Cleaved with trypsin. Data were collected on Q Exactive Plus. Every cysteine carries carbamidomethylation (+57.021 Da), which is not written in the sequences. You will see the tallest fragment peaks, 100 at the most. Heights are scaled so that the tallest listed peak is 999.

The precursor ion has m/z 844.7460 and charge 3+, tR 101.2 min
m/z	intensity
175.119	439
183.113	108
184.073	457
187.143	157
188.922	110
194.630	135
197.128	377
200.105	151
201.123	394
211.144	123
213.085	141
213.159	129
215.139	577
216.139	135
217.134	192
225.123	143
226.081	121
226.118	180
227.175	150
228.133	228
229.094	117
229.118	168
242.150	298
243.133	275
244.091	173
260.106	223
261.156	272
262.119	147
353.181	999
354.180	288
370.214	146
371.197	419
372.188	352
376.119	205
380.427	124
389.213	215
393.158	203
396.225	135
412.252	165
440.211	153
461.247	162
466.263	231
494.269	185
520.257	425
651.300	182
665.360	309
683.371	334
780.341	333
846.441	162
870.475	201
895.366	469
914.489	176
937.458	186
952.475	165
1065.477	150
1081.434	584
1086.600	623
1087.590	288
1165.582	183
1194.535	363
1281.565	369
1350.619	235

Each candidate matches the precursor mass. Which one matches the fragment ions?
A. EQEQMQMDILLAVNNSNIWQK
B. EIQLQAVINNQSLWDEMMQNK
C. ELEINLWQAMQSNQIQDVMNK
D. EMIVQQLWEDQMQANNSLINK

Best fit: B
Tally of matched b and y ions: 1 for A, 12 for B, 2 for C and 1 for D.

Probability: 0.99
Fragment annotation: y(2) = 261.156 | y(3) = 389.213 | y(4) = 520.257 | y(5) = 651.300 | y(6) = 780.341 | y(7) = 895.366 | y(8) = 1081.434 | y(9) = 1194.535 | y(10) = 1281.565 | b(2) = 243.133 | b(3) = 371.197 | b(6) = 683.371 | y(3)-NH3 = 372.188 | b(2)-H2O = 225.123 | b(3)-H2O = 353.181 | b(4)-H2O = 466.263 | b(6)-H2O = 665.360 | a(2) = 215.139 | internal SL-H2O = 183.113 | internal QA = 200.105 | internal SL = 201.123 | internal VI = 213.159 | internal IN = 228.133 | internal NN = 229.094 | internal IQ = 242.150 | internal MQ = 260.106 | internal DEM = 376.119